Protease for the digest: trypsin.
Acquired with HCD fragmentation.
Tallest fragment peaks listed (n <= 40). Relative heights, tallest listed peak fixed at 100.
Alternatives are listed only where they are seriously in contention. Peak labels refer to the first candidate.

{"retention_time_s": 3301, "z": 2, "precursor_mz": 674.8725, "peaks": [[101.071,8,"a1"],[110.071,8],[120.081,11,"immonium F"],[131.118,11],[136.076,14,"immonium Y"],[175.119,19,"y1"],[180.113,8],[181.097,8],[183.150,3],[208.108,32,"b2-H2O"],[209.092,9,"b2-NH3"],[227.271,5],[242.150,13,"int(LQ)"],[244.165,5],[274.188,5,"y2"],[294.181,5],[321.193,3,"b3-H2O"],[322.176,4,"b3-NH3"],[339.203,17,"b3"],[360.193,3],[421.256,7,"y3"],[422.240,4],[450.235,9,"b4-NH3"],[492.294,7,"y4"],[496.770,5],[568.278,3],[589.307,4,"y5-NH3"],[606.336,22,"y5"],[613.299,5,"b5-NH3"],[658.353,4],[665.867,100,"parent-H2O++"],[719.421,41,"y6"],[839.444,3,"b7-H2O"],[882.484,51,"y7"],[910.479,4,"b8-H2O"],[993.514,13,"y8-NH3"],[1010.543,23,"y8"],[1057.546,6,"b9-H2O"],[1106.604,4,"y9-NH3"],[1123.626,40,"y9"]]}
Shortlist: {"QPLQYLNAFVR": "very strong"}
Calculated mass: 1347.7299 Da | Precursor mass error: +0.4 ppm | Explained intensity: 87% | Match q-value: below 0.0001